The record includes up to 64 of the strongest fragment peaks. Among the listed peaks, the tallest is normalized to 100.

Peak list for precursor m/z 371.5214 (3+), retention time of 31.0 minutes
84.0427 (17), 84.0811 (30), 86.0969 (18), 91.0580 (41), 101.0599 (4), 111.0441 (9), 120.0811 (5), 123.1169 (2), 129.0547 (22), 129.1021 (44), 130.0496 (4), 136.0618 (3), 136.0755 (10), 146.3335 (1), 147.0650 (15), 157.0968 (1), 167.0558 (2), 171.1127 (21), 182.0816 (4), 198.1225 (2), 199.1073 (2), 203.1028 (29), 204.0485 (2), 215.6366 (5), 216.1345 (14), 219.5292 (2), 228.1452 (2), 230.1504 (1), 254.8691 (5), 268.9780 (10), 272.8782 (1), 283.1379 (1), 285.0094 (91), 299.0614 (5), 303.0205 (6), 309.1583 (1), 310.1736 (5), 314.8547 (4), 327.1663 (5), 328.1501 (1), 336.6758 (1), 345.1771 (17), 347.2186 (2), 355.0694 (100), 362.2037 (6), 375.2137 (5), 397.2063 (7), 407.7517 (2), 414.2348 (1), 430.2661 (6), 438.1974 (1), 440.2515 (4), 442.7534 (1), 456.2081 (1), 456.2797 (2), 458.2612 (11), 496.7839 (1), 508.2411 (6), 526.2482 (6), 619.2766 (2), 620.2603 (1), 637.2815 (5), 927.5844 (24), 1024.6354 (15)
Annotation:
84.0811 K-NH3 immonium
86.0969 L/I immonium
136.0755 Y immonium
182.0816 y1
199.1073 y3²⁺
230.1504 b2
310.1736 y2
327.1663 b3-H2O
328.1501 y5²⁺
345.1771 b3
397.2063 y3
430.2661 a4
440.2515 b4-H2O
458.2612 b4
508.2411 y4-H2O
526.2482 y4
637.2815 y5-H2O
Leading candidate: KTDIEESKY (almost certain)
Modified residues: none; Precursor error: +2.4 ppm; Matched intensity: 20%; Cleavages seen: 7 of 8; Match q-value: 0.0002; Source protein: Homer protein homolog 2 (HOMER2, Q9NSB8); Location: 309-317; Protein's organism: Homo sapiens; Measured neutral mass: 1111.542 Da; Order taken from the database: K1-T2

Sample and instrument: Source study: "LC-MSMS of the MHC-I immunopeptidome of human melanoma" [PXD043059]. Species of origin: Homo sapiens. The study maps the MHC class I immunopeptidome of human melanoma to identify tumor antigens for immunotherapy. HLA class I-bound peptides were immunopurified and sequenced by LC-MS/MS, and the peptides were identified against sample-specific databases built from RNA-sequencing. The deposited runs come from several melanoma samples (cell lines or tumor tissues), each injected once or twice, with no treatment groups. Recorded for this sample: extract: MHC class I immunoprecipitated peptides. The peptides were analyzed without enzymatic digestion. Which instrument? orbitrap.